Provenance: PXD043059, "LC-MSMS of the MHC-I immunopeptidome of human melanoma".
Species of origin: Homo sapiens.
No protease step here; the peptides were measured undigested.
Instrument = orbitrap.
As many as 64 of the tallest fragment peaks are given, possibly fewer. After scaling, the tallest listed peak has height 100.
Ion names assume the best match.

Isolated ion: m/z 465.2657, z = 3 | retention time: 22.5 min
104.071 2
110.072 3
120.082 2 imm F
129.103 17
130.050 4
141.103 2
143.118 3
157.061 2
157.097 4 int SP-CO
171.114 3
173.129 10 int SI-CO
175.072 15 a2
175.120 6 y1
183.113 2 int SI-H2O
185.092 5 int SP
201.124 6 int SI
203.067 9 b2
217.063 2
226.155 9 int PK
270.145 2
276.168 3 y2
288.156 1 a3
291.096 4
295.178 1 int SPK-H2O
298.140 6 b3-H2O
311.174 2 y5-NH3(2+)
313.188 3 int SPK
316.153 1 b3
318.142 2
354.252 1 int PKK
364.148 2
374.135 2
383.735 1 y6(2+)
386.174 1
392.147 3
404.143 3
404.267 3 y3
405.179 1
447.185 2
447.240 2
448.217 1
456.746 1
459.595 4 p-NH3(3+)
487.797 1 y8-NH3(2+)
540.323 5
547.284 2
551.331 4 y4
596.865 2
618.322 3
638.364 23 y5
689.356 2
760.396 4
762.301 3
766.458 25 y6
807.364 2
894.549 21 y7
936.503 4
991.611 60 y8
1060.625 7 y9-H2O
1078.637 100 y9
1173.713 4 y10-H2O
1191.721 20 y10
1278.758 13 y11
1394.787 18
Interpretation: DSISPKKSFKTR, probability 0.99
Mods: none | Elemental formula: C61H104N18O19 | Theoretical neutral mass: 1392.7725 Da | Mass error: +2.0 ppm | Share of listed intensity explained: 77% | Cleavages seen: 11 of 11 | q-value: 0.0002 | From protein: Zinc finger protein 800 (ZNF800, Q2TB10) | Organism: Homo sapiens | Measured neutral mass: 1392.775 Da